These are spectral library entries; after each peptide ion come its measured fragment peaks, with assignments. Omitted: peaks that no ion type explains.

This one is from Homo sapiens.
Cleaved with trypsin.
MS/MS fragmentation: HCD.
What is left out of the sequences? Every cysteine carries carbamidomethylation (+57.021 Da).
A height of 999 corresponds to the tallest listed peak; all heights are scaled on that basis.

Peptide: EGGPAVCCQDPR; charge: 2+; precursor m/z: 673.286
101.071 31 imm(Q)
102.055 43 a1+
127.087 45 int. GP-CO
141.102 104 int. PA-CO
155.081 66 int. GP
159.076 17 a2+
169.061 31 b2-H2O+
169.097 144 int. PA
175.119 104 y1+
212.103 17 int. GGP
226.118 50 int. GPA
244.093 27 b3+
254.162 16 y2-H2O+
255.145 58 y2-NH3+
272.171 999 y2+
283.140 36 int. GGPA
321.067 15 int. CC
323.136 107 b4-H2O+
394.172 121 b5-H2O+
412.182 39 b5+
564.152 47 int. CCQD
675.286 48 y5+
831.305 53 b8+
835.316 210 y6+
934.383 98 y7+
1005.417 38 y8+
1102.470 15 y9+
Estimated probability: 0.99

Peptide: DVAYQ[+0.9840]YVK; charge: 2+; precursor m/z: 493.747
129.103 57 y1-H2O+
130.087 42 y1-NH3+
136.076 65 imm(Y)
147.113 79 y1+
187.109 999 a2+
207.113 73 int. AY-CO
215.104 209 b2+
235.108 83 int. AY
246.182 68 y2+
265.119 17 int. YQ[+0.9840]-CO
286.141 29 b3+
293.112 53 int. YQ[+0.9840]
334.178 11 int. VAY
364.152 94 int. AYQ[+0.9840]
386.698 84 y6++
409.247 97 y3+
456.179 55 int. YQ[+0.9840]Y
520.281 39 y4-H2O+
527.215 84 int. AYQ[+0.9840]Y
538.291 78 y4+
701.352 151 y5+
772.391 589 y6+
Estimated probability: 0.99

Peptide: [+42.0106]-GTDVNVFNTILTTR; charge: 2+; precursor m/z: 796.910
175.120 39 y1+
214.118 53 int. VN
276.166 63 y2+
316.114 42 b3+
329.144 41 int. DVN
377.213 239 y3+
387.188 44 a4+
397.171 84 b4-H2O+
415.181 77 b4+
428.212 34 int. DVNV
490.297 237 y4+
511.214 70 b5-H2O+
512.196 98 b5-NH3+
603.382 87 y5+
610.282 68 b6-H2O+
611.267 115 b6-NH3+
628.291 119 b6+
704.429 114 y6+
775.365 33 b7+
787.909 38 prec-H2O++
818.471 318 y7+
947.536 39 y8-H2O+
948.515 75 y8-NH3+
965.539 999 y8+
1064.607 220 y9+
1178.650 376 y10+
1277.724 37 y11+
Estimated probability: 0.90

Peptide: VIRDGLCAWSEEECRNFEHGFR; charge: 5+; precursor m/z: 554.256
102.055 114 imm(E)
110.072 143 imm(H)
120.081 370 imm(F)
133.043 425 imm(C(cam))
159.092 839 imm(W)
175.119 96 y1+
185.165 213 a2+
189.087 168 int. SE-CO
204.080 160 int. CA-CO
217.081 104 int. SE
230.130 132 int. AW-CO
232.075 106 int. CA
258.124 125 int. AW
379.208 115 y3+
516.268 204 y4+
537.230 90 y12+++
541.309 240 b5+
566.242 430 y13+++
566.577 495 y13+++ 13C
611.780 98 y9++
626.400 192 a6+
628.269 170 y14+++
654.395 605 b6+
676.298 144 y10++
732.309 81 y11-NH3++
740.823 346 y11++
805.342 277 y12++
814.423 125 b7+
840.345 109 y13-NH3++
848.860 999 y13++
857.466 125 a8+
885.462 214 b8+
941.898 236 y14++
Estimated probability: 0.99

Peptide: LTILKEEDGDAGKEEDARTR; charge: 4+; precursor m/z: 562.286
175.119 119 y1+
187.144 416 a2+
197.128 102 b2-H2O+
199.180 92 int. IL-CO
215.139 309 b2+
227.173 50 int. IL
240.134 132 int. KE-H2O
242.186 97 int. LK
252.155 999 y4++
258.144 75 int. KE
310.212 147 b3-H2O+
328.220 55 b3+
378.194 110 y10+++
435.541 66 y12+++
438.709 55 y7++
508.750 49 y18++++
531.269 180 y9++
534.013 53 y19++++
566.788 267 y10++
602.613 367 y16+++
640.307 237 y17+++
652.814 242 y12++
678.002 122 y18+++
710.325 135 y13++
711.683 212 y19+++
774.846 190 y14++
830.359 98 y15-H2O++
839.368 379 y15++
903.415 172 y16++
Estimated probability: 0.99